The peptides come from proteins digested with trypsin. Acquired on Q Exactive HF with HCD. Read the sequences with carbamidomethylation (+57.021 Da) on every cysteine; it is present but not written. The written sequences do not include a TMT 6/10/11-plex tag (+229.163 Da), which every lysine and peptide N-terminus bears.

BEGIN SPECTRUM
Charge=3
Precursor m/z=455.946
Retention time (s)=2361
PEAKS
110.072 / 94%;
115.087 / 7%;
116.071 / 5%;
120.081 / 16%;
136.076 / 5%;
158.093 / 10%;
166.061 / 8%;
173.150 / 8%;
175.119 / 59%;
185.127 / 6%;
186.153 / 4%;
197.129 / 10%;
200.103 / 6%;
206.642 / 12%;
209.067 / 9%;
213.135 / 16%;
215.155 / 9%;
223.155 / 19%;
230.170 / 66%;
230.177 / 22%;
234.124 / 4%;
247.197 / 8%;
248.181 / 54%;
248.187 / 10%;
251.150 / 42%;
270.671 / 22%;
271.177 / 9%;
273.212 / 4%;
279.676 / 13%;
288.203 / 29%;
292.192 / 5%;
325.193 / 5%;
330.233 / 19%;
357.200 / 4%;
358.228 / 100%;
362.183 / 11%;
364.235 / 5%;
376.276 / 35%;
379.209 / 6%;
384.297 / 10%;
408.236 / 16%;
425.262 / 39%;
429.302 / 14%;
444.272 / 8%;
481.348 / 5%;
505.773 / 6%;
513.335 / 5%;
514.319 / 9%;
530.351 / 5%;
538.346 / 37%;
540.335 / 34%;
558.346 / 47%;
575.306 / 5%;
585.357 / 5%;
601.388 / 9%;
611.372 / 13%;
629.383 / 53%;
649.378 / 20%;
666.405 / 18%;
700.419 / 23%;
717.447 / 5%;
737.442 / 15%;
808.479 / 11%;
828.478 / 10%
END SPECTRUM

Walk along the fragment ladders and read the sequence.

The 3+ precursor ion, m/z 455.946, has neutral mass 1364.816 Da.

y series read C-terminus first; origin at water plus a proton (19.018):
y1 175.119: +156.101 = R
y2 288.203: +113.084 = L/I
y3 425.262: +137.059 = H
y4 538.346: +113.084 = L/I
y5 666.405: +128.059 = Q
y6 737.442: +71.037 = A
y7 808.479: +71.037 = A
From the last y ion to the intact peptide (MH+): 557.34 = an unresolved gap

b series, read from the N-terminus, beginning at a proton (1.007):
b1 358.228: +357.221 = Q with the terminal +229.16
b3 558.346: +200.118 = a gap that could be L/I + S, or T + V
b4 629.383: +71.037 = A
b5 700.419: +71.036 = A
b6 828.478: +128.059 = Q

Result: Q[200.118]AAQLHLR, incomplete where a mass is shown. L = Leu or Ile.

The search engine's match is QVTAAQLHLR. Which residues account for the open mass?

Gap 200.118 -> VT (200.116)
Calculated mass 1364.809 Da; observed 1364.816 Da.

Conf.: secure, 99%
Interpreted peaks:
- 358.23: b1+
- 110.07: immonium H
- 230.17: tag ion
- 175.12: y1+
- 629.38: b4+
- 558.35: b3+
- 251.15: int(LH)
- 425.26: y3+
- 538.35: y4+
- 540.34: b3-H2O+
- 288.20: y2+
- 700.42: b5+
- 649.38: y5-NH3+
- 330.23: a1+
- 223.16: int(LH-CO)
- 666.41: y5+
- 213.14: y3++
- 408.24: y3-NH3+
- 737.44: y6+
- 429.30: a2+
- 611.37: b4-H2O+
- 808.48: y7+
- 158.09: y1-NH3+
- 828.48: b6+
- 601.39: a4+
- 271.18: y2-NH3+
- 379.21: int(QLH)
- 200.10: int(AQ)
- 364.24: int(LHL)
- 325.19: y5-NH3++
- 530.35: a3+